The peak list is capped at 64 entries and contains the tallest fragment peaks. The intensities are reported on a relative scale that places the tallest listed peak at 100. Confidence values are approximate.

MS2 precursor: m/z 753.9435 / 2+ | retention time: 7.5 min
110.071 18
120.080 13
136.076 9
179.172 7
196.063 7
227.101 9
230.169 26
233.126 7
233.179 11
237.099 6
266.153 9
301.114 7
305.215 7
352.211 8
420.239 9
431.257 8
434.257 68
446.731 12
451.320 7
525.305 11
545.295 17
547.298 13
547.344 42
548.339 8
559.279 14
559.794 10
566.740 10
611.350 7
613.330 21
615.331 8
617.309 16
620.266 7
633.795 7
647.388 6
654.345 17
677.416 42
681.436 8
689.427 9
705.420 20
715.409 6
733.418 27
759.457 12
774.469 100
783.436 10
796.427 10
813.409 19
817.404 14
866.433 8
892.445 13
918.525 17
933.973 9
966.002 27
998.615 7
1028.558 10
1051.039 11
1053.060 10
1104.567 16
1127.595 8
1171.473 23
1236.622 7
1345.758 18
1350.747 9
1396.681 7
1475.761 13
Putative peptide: (tmtpro)-ELWPPEK(tmtpro)
Probability correct: 90%
Mods: a TMTpro tag on the N-terminus and a TMTpro tag on K7; Formula: C59[13C]14H113N11[15N]4O18; Calculated monoisotopic mass: 1505.8739 Da; Mass error: -1.0 ppm; Explained intensity: 34%; Bonds covered: 5 of 6; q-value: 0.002; Protein: Protein PET100 homolog, mitochondrial (PET100, P0DJ07); Position in protein: 40-46; Order not fixed by the main ion series: P5-E6
Peak labels:
110.071 18 unassigned
120.080 13 unassigned
136.076 9 unassigned
179.172 7 unassigned
196.063 7 unassigned
227.101 9 unassigned
230.169 26 unassigned
233.126 7 unassigned
233.179 11 unassigned
237.099 6 unassigned
266.153 9 unassigned
301.114 7 unassigned
305.215 7 tag ion
352.211 8 unassigned
420.239 9 unassigned
431.257 8 unassigned
434.257 68 b1+
446.731 12 unassigned
451.320 7 y1+
525.305 11 unassigned
545.295 17 unassigned
547.298 13 unassigned
547.344 42 b2+
548.339 8 unassigned
559.279 14 unassigned
559.794 10 unassigned
566.740 10 unassigned
611.350 7 unassigned
613.330 21 unassigned
615.331 8 unassigned
617.309 16 unassigned
620.266 7 unassigned
633.795 7 unassigned
647.388 6 unassigned
654.345 17 unassigned
677.416 42 y3+
681.436 8 unassigned
689.427 9 unassigned
705.420 20 a3+
715.409 6 b3-H2O+
733.418 27 b3+
759.457 12 unassigned
774.469 100 y4+
783.436 10 unassigned
796.427 10 unassigned
813.409 19 unassigned
817.404 14 unassigned
866.433 8 unassigned
892.445 13 unassigned
918.525 17 unassigned
933.973 9 unassigned
966.002 27 unassigned
998.615 7 unassigned
1028.558 10 unassigned
1051.039 11 unassigned
1053.060 10 unassigned
1104.567 16 unassigned
1127.595 8 unassigned
1171.473 23 unassigned
1236.622 7 unassigned
1345.758 18 unassigned
1350.747 9 unassigned
1396.681 7 unassigned
1475.761 13 unassigned

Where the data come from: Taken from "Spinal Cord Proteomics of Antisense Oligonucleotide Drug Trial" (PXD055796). Biological source: Homo sapiens. Conditions of this sample: run type: fraction series; material: spinal cord tissue; extract: high-pH reversed-phase peptide fraction; fraction: 86. The protease here was trypsin. Tandem mass spectra were obtained on Orbitrap Astral by means of HCD fragmentation.